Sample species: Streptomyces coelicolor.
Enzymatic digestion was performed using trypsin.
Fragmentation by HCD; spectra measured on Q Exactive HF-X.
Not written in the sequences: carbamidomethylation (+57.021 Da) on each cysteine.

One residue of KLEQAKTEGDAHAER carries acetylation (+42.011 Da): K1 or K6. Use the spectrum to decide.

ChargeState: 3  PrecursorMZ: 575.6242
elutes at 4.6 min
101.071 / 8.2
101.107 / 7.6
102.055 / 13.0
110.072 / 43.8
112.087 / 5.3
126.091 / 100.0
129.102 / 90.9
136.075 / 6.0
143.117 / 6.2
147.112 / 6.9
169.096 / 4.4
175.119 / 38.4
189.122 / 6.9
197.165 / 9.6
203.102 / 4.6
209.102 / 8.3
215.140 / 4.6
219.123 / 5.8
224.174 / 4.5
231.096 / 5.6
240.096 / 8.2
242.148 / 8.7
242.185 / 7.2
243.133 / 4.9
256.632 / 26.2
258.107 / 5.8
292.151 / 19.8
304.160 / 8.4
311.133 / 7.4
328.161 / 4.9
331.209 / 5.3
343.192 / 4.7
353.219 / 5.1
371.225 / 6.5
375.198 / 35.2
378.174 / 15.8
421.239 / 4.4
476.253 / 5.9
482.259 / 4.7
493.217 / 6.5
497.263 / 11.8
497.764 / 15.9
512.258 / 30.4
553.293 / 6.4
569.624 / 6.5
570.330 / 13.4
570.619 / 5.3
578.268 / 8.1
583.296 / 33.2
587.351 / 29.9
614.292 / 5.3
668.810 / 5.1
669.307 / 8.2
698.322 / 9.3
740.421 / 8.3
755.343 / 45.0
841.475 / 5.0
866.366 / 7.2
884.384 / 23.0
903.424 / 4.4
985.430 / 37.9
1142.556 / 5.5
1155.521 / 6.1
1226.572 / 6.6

There is a fit between b2 at 242.185, b5 at 570.330 and y10^2+ at 578.268 and K6, and none between b2 at 242.185, b5 at 570.330 and y10^2+ at 578.268 and K1. It sits on K6: KLEQAK[Acetyl]TEGDAHAER.

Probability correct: 99%
Explained peaks:
101.071,immonium Q
101.107,a1
102.055,immonium E
110.072,immonium H
112.087,immonium R-17
126.091,immonium K(ac)-17
143.117,immonium K(ac)
175.119,y1
203.102,int(TE-28)
209.102,int(AH)
215.140,int(LE-28)
224.174,b2-18
231.096,int(TE)
240.096,int(EQ-18)
242.148,int(AK[Acetyl])
242.185,b2
243.133,int(LE)
256.632,y4^2+
258.107,int(EQ)
292.151,y5^2+
304.160,y2
353.219,b3-18
371.225,b3
375.198,y3
378.174,y7^2+
421.239,b7^2+
482.259,b4-17
493.217,y9^2+
512.258,y4
553.293,b5-17
569.624,precursor-18^3+
570.330,b5
578.268,y10^2+
583.296,y5
668.810,y12-18^2+
669.307,y12-17^2+
698.322,y6
740.421,b6
755.343,y7
841.475,b7
866.366,y8-18
884.384,y8
985.430,y9
1142.556,b10
1155.521,y10
1226.572,y11